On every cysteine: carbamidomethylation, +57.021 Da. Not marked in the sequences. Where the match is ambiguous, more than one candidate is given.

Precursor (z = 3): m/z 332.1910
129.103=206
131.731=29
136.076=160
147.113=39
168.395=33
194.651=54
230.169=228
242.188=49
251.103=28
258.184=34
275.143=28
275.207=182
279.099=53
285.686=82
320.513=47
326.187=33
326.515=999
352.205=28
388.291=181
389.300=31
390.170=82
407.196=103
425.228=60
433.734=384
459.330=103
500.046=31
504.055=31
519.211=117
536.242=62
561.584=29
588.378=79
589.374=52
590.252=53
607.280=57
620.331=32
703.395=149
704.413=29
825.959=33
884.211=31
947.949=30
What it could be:
#1 KYDEALKK (99%)
Chemical formula: C45H75N11O14
Precursor mass error: +1.7 ppm
Intensity explained: 89%
Backbone bonds with an ion: 7 of 7
Organism: Saccharomyces cerevisiae
Fragment annotation:
129.103=206 <y1-H2O>
131.731=29 <?>
136.076=160 <immonium Y>
147.113=39 <y1>
168.395=33 <?>
194.651=54 <y3 2+>
230.169=228 <y4 2+>
242.188=49 <int. LK>
251.103=28 <int. YD-CO>
258.184=34 <y2-NH3>
275.143=28 <b2-NH3>
275.207=182 <y2>
279.099=53 <int. YD>
285.686=82 <y5-H2O 2+>
320.513=47 <?>
326.187=33 <prec-H2O 3+>
326.515=999 <prec-NH3 3+>
352.205=28 <y6 2+>
388.291=181 <y3>
389.300=31 <?>
390.170=82 <b3-NH3>
407.196=103 <b3>
425.228=60 <y7-NH3 2+>
433.734=384 <y7 2+>
459.330=103 <y4>
500.046=31 <?>
504.055=31 <?>
519.211=117 <b4-NH3>
536.242=62 <b4>
561.584=29 <?>
588.378=79 <y5>
589.374=52 <?>
590.252=53 <b5-NH3>
607.280=57 <b5>
620.331=32 <?>
703.395=149 <y6>
704.413=29 <?>
825.959=33 <?>
884.211=31 <?>
947.949=30 <?>

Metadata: Material from Saccharomyces cerevisiae was analysed. Mitoplast proteins acetone-precipitated, reduced, alkylated, trypsin-digested, oxidised with H2O2, C18 SPE; 5% kept for protein background, 95% enriched with anti-succinyllysine antibody resin; LC-MS/MS on LTQ Orbitrap Elite. Conditions of this sample: material: mitochondria (mitoplasts); genotype: wild type; extract: anti-succinyllysine enrichment. The digest was prepared with trypsin. Spectra from LTQ Orbitrap Elite, fragmentation method HCD.